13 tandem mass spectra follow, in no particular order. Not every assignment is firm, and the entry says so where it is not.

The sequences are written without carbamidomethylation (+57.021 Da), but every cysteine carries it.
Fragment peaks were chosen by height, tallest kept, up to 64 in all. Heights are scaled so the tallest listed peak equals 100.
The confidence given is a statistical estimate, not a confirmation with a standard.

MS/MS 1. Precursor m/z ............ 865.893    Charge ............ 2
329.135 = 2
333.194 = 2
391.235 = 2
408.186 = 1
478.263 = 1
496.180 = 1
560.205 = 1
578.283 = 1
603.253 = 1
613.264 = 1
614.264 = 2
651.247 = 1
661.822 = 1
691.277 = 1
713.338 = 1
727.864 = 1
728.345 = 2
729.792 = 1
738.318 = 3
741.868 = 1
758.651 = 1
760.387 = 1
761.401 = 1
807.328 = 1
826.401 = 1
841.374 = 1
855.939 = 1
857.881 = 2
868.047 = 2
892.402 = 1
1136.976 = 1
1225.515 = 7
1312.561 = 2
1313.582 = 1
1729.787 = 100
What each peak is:
| m/z | ion |
|---|---|
| 333.194 | y(2)+ +WK |
| 713.338 | y(5)+ +HQD |
| 1225.515 | y(10)+ |
| 613.264 | y(10)++ |
| 1312.561 | y(11)+ +S |
| 738.318 | y(12)++ +Y |
| 729.792 | y(12)-NH3++ |
| 691.277 | b(13)-NH3++ |
Possible identities:
1) VGVYSPGDN[Deamidated]QHQDWK [65%]
2) VGVYSPGDNQ[Deamidated]HQDWK [15%]
Localization is not certain.
Neutral mass: 1729.771 Da

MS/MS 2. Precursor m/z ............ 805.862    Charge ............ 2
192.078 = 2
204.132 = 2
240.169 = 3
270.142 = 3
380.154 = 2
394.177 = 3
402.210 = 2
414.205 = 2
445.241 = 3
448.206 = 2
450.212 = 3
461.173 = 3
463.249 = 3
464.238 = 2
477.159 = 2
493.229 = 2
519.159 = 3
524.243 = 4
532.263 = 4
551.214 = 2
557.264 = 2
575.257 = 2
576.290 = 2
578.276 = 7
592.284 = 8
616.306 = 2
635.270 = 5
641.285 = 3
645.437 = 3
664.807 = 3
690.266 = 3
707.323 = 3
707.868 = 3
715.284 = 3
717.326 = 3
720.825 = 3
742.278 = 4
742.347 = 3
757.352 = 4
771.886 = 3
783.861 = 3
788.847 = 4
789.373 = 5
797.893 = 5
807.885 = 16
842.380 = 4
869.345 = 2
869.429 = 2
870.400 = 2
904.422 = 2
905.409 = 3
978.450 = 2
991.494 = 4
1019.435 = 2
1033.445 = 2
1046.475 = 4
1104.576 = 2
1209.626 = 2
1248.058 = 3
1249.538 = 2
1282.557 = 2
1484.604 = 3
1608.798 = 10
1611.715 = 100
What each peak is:
| m/z | ion |
|---|---|
| 463.249 | y(4)+ |
| 578.276 | y(5)+ +N[Deamidated] |
| 904.422 | y(7)+ +YY |
| 1019.435 | y(8)+ +D |
| 493.229 | b(4)+ |
| 592.284 | b(5)+ +V |
| 707.323 | b(6)+ +D |
| 1033.445 | b(8)+ +YY |
| 1249.538 | b(10)+ +N[Deamidated]T |
| 445.241 | y(4)-H2O+ |
| 575.257 | b(5)-NH3+ |
Possible identities:
1) KGFCVDYYN[Deamidated]TTNK [60%]
2) KGFCVDYYNTTN[Deamidated]K [5%]
Localization is not certain.
Neutral mass: 1609.709 Da

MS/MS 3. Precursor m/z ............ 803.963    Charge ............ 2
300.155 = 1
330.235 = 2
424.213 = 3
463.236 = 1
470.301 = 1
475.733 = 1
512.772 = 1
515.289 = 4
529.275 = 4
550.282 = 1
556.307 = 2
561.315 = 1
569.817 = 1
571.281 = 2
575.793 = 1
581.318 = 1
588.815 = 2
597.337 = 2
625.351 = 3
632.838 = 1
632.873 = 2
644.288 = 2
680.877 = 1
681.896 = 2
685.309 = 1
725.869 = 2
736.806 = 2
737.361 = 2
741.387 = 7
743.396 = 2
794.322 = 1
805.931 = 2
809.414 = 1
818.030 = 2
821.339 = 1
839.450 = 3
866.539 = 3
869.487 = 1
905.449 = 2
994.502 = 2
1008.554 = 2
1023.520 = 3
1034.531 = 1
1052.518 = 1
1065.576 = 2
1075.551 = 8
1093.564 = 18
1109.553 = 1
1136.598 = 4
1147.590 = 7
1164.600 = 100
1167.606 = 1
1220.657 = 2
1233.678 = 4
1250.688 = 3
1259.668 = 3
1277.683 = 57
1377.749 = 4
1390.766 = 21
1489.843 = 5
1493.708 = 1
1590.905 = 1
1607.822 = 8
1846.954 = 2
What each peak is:
| m/z | ion |
|---|---|
| 330.235 | y(3)+ +LVV |
| 866.539 | y(9)+ |
| 515.289 | b(5)+ |
| 741.387 | b(7)+ +PE |
| 1093.564 | b(11)+ |
| 1164.600 | b(12)+ +A |
| 1277.683 | b(13)+ +I |
| 1390.766 | b(14)+ +L |
| 1489.843 | b(15)+ +V |
| 1075.551 | b(11)-H2O+ |
| 1259.668 | b(13)-H2O+ |
| 1136.598 | a(12)+ |
Possible identities:
1) GITSRPEPPSAAILVV [90%]
Mods: none; Theoretical neutral mass: 1605.9090 Da; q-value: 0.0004; Taxon: Mus musculus; Neutral mass: 1605.911 Da; Order taken from the database: G1-R5, P6-E7, P8-A11

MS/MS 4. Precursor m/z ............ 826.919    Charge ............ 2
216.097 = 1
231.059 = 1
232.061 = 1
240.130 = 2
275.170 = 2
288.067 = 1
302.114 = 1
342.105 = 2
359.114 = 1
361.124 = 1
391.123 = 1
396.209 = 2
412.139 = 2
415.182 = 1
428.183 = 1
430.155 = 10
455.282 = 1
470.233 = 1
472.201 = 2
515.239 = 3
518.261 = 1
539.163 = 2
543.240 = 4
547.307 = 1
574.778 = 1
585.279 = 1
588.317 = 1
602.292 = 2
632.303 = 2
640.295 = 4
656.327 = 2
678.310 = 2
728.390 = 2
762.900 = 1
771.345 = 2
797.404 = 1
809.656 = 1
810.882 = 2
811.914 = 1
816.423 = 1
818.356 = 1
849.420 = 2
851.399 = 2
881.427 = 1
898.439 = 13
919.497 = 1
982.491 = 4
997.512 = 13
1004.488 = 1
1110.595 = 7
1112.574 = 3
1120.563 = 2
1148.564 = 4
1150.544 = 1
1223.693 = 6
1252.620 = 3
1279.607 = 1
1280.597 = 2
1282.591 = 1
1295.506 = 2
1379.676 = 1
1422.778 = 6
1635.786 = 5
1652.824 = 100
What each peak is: no assignments
Possible identities: unassigned
Neutral mass: 1651.823 Da

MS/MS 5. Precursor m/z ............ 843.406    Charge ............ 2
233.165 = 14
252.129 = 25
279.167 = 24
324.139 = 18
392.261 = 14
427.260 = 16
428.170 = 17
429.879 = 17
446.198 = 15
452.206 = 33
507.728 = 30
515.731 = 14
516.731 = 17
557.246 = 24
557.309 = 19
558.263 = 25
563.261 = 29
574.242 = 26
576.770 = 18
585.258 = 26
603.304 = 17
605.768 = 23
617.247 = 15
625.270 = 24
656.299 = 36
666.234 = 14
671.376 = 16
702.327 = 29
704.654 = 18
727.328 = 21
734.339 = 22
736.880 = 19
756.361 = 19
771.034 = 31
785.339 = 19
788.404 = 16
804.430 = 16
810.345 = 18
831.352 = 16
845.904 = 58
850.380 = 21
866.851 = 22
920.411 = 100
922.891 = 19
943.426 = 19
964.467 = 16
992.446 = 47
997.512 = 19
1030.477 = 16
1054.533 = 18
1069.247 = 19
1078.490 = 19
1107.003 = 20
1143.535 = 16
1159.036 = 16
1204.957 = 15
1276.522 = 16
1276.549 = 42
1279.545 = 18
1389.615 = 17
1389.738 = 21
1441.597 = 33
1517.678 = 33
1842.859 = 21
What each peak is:
| m/z | ion |
|---|---|
| 279.167 | y(2)+ +FI |
| 392.261 | y(3)+ +L |
| 920.411 | b(10)+ |
| 1078.490 | b(12)+ +AS |
| 617.247 | b(6)-NH3+ |
| 831.352 | b(9)-H2O+ |
| 1276.549 | b(14)-H2O+ |
| 1389.615 | b(15)-H2O+ |
Possible identities:
1) YTPSGQSGAAASESLFI [65%]
Neutral mass: 1684.797 Da

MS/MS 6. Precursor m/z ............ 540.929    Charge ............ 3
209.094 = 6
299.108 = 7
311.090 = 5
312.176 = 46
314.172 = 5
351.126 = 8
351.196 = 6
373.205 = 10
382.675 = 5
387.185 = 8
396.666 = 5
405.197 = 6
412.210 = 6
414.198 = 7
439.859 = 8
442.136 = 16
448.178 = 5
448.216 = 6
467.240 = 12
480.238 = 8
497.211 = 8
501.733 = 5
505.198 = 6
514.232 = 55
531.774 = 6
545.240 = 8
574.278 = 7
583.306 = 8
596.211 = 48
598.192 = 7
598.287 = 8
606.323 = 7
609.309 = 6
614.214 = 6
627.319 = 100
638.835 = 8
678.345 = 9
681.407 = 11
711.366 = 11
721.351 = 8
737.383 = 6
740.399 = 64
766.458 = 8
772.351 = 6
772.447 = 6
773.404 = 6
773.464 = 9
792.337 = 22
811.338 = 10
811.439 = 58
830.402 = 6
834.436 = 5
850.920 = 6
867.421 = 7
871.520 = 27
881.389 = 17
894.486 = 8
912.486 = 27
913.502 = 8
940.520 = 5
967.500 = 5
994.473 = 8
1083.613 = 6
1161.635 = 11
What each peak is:
| m/z | ion |
|---|---|
| 312.176 | y(2)+ +HR |
| 514.232 | y(4)+ +SD |
| 627.319 | y(5)+ +L |
| 740.399 | y(6)+ +L |
| 811.439 | y(7)+ +A |
| 912.486 | y(8)+ +T |
| 638.835 | y(12)++ |
| 442.136 | b(4)+ |
| 596.211 | b(6)+ +PG |
| 881.389 | b(9)+ +LTA |
| 994.473 | b(10)+ +L |
| 497.211 | y(4)-NH3+ |
| 609.309 | y(5)-H2O+ |
| 894.486 | y(8)-H2O+ |
| 1161.635 | y(11)-H2O+ |
| 678.345 | y(13)-H2O++ |
| 792.337 | b(8)-H2O+ |
Possible identities:
1) CSPD[Dehydrated]PGLTALLSDHR [70%]
2) CS[Dehydrated]PDPGLTALLSDHR [10%]
Localization is not certain.
Neutral mass: 1619.765 Da

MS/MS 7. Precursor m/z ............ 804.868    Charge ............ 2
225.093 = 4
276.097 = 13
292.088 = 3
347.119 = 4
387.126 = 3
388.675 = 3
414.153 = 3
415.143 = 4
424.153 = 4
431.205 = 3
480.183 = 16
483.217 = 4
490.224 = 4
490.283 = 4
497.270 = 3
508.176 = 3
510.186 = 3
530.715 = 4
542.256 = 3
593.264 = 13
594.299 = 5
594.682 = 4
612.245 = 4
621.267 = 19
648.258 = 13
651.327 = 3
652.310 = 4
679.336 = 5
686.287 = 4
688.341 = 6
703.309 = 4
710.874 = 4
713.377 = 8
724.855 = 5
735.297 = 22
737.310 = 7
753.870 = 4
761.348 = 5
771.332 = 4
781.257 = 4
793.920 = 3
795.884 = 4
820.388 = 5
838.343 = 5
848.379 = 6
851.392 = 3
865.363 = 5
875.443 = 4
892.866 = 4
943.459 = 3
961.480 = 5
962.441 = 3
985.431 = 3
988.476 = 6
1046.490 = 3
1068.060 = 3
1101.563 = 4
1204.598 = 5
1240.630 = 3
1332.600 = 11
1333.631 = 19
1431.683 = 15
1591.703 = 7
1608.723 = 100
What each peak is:
| m/z | ion |
|---|---|
| 276.097 | y(2)+ +PC |
| 648.258 | y(5)+ +KDE |
| 761.348 | y(6)+ +I |
| 988.476 | y(8)+ +NI |
| 1101.563 | y(9)+ +I |
| 508.176 | b(5)+ |
| 621.267 | b(6)+ +I |
| 735.297 | b(7)+ +N |
| 848.379 | b(8)+ +I |
| 961.480 | b(9)+ +I |
| 1204.598 | b(11)+ +KD |
| 1333.631 | b(12)+ +E |
| 387.126 | y(3)-H2O+ |
| 943.459 | b(9)-H2O+ |
| 594.299 | b(11)-NH3++ |
| 480.183 | a(5)+ |
| 593.264 | a(6)+ |
| 820.388 | a(8)+ |
| 1608.723 | precursor+ |
Possible identities:
1) [Glu->pyro-Glu]-EDGSHINIIKDEPC [65%]
Neutral mass: 1607.721 Da

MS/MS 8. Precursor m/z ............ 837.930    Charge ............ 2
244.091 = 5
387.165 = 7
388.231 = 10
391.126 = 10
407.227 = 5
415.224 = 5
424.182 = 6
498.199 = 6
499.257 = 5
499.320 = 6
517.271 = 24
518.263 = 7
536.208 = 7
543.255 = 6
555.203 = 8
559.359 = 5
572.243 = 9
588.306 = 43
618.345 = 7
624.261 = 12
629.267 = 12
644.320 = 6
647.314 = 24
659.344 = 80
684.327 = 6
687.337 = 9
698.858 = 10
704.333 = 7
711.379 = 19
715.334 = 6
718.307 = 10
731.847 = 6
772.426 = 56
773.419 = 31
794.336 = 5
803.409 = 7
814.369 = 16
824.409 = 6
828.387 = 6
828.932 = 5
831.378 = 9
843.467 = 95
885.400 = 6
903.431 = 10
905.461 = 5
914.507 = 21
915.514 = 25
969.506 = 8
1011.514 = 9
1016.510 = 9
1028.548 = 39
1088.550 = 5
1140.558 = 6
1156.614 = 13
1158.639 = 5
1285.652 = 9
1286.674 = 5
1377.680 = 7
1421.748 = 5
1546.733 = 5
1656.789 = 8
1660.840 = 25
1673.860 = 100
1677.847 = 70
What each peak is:
| m/z | ion |
|---|---|
| 388.231 | y(3)+ +VNR |
| 517.271 | y(4)+ +E |
| 588.306 | y(5)+ +A |
| 659.344 | y(6)+ +A |
| 772.426 | y(7)+ +L |
| 843.467 | y(8)+ +A |
| 914.507 | y(9)+ +A |
| 1028.548 | y(10)+ +N |
| 1156.614 | y(11)+ +Q |
| 1285.652 | y(12)+ +Q[Deamidated] |
| 647.314 | b(5)+ |
| 903.431 | b(8)+ +NAA |
| 1016.510 | b(9)+ +L |
| 499.257 | y(4)-H2O+ |
| 1011.514 | y(10)-NH3+ |
| 698.858 | y(13)-H2O++ |
| 814.369 | b(7)-H2O+ |
| 885.400 | b(8)-H2O+ |
| 1140.558 | b(11)-H2O+ |
| 828.932 | precursor-H2O++ |
Possible identities:
1) FLEQ[Deamidated]QNAALAAEVNR [70%]
2) FLEQQ[Deamidated]NAALAAEVNR [20%]
Localization is not certain.
Taxon: Mus musculus; Neutral mass: 1673.845 Da

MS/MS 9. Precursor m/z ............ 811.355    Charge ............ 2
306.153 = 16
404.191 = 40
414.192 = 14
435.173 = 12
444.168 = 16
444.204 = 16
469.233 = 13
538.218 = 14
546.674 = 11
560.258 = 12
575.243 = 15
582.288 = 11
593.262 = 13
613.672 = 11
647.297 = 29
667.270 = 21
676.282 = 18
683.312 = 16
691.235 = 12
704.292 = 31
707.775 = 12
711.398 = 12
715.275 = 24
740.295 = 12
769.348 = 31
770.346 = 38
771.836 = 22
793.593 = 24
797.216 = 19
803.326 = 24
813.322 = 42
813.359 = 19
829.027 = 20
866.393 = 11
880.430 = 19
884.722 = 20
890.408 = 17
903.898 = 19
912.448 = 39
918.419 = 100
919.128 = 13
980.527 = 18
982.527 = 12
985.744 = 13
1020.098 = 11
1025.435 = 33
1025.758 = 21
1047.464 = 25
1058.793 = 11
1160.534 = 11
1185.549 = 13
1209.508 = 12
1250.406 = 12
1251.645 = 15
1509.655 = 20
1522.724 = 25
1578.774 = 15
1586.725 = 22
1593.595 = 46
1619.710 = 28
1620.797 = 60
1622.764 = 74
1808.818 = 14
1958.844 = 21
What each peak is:
| m/z | ion |
|---|---|
| 560.258 | y(6)+ |
| 647.297 | y(7)+ +S |
| 918.419 | y(10)+ +PSS |
| 1047.464 | y(11)+ +E |
| 1160.534 | y(12)+ +L |
| 575.243 | b(5)+ |
| 704.292 | b(6)+ +E |
Possible identities:
1) MNESLEPSSSPGSN[Deamidated]GK [60%]
Neutral mass: 1620.695 Da

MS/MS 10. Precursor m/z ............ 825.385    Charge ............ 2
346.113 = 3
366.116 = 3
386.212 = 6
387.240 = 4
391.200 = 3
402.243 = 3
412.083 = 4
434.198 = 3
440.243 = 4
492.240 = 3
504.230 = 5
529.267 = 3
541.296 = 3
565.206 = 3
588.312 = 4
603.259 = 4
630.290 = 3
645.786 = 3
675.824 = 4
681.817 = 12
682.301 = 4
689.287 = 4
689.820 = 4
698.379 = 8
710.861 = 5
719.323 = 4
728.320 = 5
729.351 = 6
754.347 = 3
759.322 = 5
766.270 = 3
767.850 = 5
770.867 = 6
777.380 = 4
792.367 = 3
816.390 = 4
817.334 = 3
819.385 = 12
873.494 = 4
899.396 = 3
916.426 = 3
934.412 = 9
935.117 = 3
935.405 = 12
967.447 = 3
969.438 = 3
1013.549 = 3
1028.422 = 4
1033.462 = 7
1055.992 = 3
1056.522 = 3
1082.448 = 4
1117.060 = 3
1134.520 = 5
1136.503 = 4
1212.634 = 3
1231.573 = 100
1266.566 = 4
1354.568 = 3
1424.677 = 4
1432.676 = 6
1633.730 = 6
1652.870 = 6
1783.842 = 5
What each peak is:
| m/z | ion |
|---|---|
| 819.385 | y(7)+ |
| 934.412 | y(8)+ +D |
| 1033.462 | y(9)+ +V |
| 1134.520 | y(10)+ +T |
| 1231.573 | y(11)+ +P |
| 681.817 | y(12)++ +M |
| 816.390 | precursor-H2O++ |
Possible identities:
1) LSSMPTVDSEGNWAR [90%]
Mods: none; Theoretical neutral mass: 1648.7515 Da; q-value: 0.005; Taxon: Mus musculus; Neutral mass: 1648.755 Da; Order taken from the database: L1-S3, S9-R15

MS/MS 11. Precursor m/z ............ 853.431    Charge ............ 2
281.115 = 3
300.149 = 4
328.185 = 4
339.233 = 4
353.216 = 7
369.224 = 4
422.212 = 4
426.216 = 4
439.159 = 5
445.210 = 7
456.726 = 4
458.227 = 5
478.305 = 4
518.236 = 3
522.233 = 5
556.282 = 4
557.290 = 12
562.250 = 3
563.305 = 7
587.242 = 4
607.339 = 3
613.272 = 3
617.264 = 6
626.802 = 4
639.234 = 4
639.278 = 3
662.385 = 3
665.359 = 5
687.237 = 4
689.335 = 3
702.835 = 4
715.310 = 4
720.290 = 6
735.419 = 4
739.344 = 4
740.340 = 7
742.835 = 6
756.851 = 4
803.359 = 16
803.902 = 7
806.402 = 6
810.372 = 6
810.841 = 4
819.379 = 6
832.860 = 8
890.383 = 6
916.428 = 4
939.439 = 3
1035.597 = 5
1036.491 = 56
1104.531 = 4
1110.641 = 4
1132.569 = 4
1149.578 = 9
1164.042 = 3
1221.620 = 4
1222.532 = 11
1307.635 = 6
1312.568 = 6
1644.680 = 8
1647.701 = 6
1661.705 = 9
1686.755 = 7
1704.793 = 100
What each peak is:
| m/z | ion |
|---|---|
| 939.439 | y(8)+ |
| 1036.491 | y(9)+ +P |
| 1149.578 | y(10)+ +I |
| 1307.635 | y(12)+ +SA |
| 803.902 | y(15)++ +LN[Deamidated]A |
| 328.185 | b(3)+ +VLN[Deamidated] |
| 557.290 | b(6)+ +ASA |
Possible identities:
1) VLN[Deamidated]ASAIPEGQYIDSK [75%]
Neutral mass: 1704.847 Da

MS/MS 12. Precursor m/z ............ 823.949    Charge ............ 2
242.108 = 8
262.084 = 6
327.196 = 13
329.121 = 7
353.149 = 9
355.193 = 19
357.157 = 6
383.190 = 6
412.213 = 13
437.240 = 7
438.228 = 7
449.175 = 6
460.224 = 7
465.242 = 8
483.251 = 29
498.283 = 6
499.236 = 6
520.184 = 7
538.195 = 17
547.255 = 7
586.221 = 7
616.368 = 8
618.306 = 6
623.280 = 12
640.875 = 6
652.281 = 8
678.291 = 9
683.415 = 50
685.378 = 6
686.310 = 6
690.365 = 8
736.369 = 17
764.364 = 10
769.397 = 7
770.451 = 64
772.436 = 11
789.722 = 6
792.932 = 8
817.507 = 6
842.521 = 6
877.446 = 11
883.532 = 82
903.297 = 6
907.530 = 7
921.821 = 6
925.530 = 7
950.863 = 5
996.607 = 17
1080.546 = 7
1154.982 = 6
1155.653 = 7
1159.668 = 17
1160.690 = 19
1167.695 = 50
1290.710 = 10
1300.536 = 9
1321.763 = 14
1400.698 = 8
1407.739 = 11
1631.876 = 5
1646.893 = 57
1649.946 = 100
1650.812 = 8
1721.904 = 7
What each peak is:
| m/z | ion |
|---|---|
| 683.415 | y(6)+ |
| 770.451 | y(7)+ +S |
| 883.532 | y(8)+ +L |
| 996.607 | y(9)+ +I |
| 1159.668 | y(10)+ +Y |
| 1290.710 | y(11)+ +M |
| 764.364 | b(7)+ |
| 877.446 | b(8)+ +L |
| 736.369 | a(7)+ |
| 1646.893 | precursor+ |
| 355.193 | int. SPAV |
Possible identities:
1) IN[Deamidated]AGMYILSPAVLQR [85%]
Mods: deamidation on N2; Theoretical neutral mass: 1645.8862 Da; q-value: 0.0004; Taxon: Mus musculus; Neutral mass: 1645.883 Da; Order taken from the database: I1-G4, P10-R15

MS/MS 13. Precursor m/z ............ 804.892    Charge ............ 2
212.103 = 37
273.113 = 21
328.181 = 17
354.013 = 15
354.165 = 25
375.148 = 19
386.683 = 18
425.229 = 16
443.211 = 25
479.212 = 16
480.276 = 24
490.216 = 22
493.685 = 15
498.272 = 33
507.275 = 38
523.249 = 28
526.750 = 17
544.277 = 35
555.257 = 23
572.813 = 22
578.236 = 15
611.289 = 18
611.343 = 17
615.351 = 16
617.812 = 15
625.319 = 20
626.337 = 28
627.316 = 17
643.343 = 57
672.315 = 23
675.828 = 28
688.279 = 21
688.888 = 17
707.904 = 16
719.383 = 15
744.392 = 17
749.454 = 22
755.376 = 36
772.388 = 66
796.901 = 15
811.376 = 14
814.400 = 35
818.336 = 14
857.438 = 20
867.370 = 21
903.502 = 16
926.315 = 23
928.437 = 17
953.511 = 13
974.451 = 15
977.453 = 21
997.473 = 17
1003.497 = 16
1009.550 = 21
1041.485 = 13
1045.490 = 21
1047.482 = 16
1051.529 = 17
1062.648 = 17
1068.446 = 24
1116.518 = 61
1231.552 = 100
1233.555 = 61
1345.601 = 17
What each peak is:
| m/z | ion |
|---|---|
| 544.277 | b(5)+ |
| 643.343 | b(6)+ +V |
| 772.388 | b(7)+ +E |
| 974.451 | b(9)+ +SD |
| 1045.490 | b(10)+ +A |
| 1116.518 | b(11)+ +A |
| 1231.552 | b(12)+ +D |
| 1047.482 | y(10)-H2O+ |
| 615.351 | a(6)+ |
| 744.392 | a(7)+ |
Possible identities:
1) YPPSVVESDAADIVF [98%]
Mods: none; Theoretical neutral mass: 1607.7719 Da; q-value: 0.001; Taxon: Mus musculus; Neutral mass: 1607.769 Da; Order taken from the database: Y1-V5, S8-D9, I13-F15

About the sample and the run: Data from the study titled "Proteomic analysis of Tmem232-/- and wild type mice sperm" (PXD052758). The material is from Mus musculus. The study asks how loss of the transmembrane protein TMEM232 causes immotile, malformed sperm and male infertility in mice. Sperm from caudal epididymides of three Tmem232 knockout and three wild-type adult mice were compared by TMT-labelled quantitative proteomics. Enzymatic digestion was performed using trypsin. The peptides were measured on timsTOF Pro. The peak lists were processed by MaxQuant, which moves fragments of known charge to their 1+ m/z.